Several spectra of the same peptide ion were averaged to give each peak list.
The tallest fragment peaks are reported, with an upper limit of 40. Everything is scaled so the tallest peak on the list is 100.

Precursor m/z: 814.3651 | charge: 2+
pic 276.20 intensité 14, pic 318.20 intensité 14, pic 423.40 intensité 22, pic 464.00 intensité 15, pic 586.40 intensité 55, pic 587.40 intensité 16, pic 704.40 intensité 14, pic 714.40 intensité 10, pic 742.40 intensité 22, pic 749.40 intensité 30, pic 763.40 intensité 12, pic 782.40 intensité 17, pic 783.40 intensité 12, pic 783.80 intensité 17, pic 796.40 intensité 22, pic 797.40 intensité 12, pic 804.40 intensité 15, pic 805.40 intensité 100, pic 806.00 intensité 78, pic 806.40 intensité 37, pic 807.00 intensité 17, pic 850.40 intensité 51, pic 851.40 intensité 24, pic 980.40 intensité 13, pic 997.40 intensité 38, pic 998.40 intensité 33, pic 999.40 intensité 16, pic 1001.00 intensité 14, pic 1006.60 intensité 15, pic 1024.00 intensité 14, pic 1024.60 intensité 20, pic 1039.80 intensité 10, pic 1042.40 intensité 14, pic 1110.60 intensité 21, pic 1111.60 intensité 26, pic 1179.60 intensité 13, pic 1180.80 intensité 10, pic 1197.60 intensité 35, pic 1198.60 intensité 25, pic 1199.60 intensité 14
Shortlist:
1. TTDLSLM(ox)TYYM(ox)EK | 99%
PTMs: oxidation on M7 and oxidation on M11; Formula: C70H110N14O26S2; Backbone bonds with an ion: 9 of 12
Interpreted peaks: 276.20 is y2+ | 423.40 is y3+ | 586.40 is y4+ | 749.40 is y5+ | 850.40 is y6+ | 997.40 is y7+ | 1110.60 is y8+ | 1197.60 is y9+ | 318.20 is b3+ | 1042.40 is b9+ | 980.40 is y7-NH3+ | 1179.60 is y9-H2O+ | 704.40 is y11-H2O++ | 1024.60 is b9-H2O+ | 805.40 is parent-H2O++ | 587.40 is y4+ iso1 | 851.40 is y6+ iso1 | 1198.60 is y9+ iso1

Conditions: The material is from Danio rerio. Spectra were acquired by CID fragmentation. The fragment scans are low resolution (about ±0.5 m/z).